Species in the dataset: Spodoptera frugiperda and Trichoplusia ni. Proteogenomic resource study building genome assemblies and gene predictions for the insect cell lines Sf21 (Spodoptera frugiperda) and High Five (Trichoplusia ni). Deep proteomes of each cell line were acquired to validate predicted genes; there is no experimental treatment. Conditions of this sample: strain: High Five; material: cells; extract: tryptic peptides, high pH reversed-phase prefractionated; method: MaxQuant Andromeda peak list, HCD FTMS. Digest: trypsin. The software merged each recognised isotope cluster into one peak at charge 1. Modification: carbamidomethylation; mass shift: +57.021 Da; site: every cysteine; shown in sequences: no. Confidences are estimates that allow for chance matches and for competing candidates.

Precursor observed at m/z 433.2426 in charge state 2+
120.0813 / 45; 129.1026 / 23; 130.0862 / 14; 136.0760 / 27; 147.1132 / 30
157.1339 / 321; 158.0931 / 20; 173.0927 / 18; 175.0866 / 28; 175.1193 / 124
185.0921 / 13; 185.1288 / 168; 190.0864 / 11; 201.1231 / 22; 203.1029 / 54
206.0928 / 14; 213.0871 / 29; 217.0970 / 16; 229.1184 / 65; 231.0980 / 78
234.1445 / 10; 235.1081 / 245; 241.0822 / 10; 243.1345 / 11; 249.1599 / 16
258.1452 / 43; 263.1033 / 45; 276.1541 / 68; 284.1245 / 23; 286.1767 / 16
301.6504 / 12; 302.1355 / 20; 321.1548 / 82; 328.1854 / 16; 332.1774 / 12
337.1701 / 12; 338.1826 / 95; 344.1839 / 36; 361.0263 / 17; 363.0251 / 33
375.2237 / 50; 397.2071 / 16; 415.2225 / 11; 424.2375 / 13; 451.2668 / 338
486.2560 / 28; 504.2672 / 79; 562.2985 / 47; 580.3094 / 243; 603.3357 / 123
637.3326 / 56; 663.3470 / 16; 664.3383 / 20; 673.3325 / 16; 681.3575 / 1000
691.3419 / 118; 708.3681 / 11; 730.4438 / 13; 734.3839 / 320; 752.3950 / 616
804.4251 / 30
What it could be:
1) LATELYR | high, 99%
Modified residues: none | Chemical formula: C39H64N10O12 | Explained intensity: 74% | Precursor neutral mass: 864.471 Da
Identified fragments: 681.3575 (y5) | 752.3950 (y6) | 451.2668 (y3) | 157.1339 (a2) | 734.3839 (y6-H2O) | 580.3094 (y4) | 185.1288 (b2) | 175.1193 (y1) | 338.1826 (y2) | 321.1548 (y2-NH3) | 231.0980 (int(TE)) | 203.1029 (int(TE-CO)) | 562.2985 (y4-H2O) | 344.1839 (int(TEL)) | 213.0871 (int(TE-H2O)) | 136.0760 (imm(Y)) | 284.1245 (int(ATE-H2O)) | 158.0931 (y1-NH3) | 302.1355 (int(ATE)) | 173.0927 (int(AT)) | 663.3470 (y5-H2O) | 286.1767 (b3) | 397.2071 (b4-H2O) | 424.2375 (parent-H2O++) | 332.1774 (y5-H2O++) | 415.2225 (b4) | 243.1345 (int(EL))